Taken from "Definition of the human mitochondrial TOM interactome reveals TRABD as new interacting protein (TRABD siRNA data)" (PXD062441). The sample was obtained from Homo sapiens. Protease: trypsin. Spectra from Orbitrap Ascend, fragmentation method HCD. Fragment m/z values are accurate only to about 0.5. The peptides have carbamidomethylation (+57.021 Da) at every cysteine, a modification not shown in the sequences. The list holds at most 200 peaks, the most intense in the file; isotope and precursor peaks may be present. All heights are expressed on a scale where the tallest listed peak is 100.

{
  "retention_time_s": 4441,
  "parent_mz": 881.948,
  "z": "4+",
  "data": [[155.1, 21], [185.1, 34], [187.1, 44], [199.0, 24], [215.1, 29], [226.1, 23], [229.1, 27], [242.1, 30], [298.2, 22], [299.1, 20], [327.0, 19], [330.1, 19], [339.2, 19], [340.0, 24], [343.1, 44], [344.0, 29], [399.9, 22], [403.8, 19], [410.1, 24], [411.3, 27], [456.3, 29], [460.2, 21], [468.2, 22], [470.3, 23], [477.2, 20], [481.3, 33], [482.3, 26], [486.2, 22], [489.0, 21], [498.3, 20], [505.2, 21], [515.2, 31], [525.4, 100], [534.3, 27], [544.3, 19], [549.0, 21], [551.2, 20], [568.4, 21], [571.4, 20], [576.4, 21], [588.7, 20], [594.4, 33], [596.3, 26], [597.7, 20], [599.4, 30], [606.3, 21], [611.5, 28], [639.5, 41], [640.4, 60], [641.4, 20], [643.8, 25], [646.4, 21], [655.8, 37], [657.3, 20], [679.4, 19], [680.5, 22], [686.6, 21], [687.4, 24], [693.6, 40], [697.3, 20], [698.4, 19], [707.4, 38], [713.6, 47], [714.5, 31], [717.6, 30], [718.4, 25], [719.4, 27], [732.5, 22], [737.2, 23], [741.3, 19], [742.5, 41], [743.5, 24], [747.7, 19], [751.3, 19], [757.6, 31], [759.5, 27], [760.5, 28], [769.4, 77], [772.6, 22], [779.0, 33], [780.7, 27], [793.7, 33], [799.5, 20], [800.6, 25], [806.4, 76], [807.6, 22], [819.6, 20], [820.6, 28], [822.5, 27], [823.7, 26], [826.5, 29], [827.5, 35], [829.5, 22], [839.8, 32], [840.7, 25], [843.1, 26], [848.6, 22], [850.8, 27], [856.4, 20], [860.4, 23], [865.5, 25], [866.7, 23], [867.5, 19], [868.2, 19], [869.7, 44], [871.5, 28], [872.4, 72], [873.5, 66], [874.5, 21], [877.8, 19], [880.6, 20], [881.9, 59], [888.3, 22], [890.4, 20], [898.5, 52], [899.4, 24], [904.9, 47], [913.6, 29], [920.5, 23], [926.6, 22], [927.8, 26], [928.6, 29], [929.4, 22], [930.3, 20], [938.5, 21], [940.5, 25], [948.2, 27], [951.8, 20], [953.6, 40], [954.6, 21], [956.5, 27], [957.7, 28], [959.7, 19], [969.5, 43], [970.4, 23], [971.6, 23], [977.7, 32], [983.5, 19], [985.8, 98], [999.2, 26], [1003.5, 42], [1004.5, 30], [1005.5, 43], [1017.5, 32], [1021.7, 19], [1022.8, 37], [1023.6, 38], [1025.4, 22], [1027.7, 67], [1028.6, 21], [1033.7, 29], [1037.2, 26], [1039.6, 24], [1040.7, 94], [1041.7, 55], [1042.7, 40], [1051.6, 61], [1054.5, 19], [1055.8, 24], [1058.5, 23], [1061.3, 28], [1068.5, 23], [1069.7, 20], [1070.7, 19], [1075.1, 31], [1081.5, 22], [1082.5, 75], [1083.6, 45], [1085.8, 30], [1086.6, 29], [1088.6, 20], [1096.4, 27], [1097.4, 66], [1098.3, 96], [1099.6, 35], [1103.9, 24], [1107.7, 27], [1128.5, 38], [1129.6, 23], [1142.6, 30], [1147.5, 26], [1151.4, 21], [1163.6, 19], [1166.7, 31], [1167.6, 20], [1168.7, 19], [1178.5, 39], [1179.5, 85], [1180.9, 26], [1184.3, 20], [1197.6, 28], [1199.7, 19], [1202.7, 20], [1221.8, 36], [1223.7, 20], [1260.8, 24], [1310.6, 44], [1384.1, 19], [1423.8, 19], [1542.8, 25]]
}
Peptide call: IPPNATLVFEVELFEFK[Label:13C(6)15N(2)]GEDLTEEEDGGIIR[Label:13C(6)15N(4)] (98%)
PTMs: a heavy SILAC label on K17 and a heavy SILAC label on R31
Theoretical neutral mass: 3523.7729 Da
Explained intensity: 20%
Backbone bonds with an ion: 21 of 30
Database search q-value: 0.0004
Source protein: Peptidyl-prolyl cis-trans isomerase FKBP4 (FKBP4, Q02790)
Position in protein: 122-152
Assignments: 185.1: y1, 298.2: y2, 411.3: y3, 468.2: y4, 525.4: y5, 640.4: y6, 769.4: y7, 898.5: y8, 1027.7: y9, 1128.5: y10, 1542.8: y14, 839.8: y15++, 913.6: y16++, 1051.6: y18++, 594.4: b6, 707.4: b7, 806.4: b8, 953.6: b9, 1082.5: b10, 1310.6: b12, 1423.8: b13, 1142.6: b20++, 641.4: y6 isotope, 807.6: b8 isotope, 899.4: y8 isotope, 954.6: b9 isotope, 1028.6: y9 isotope, 1083.6: b10 isotope, 1129.6: y10 isotope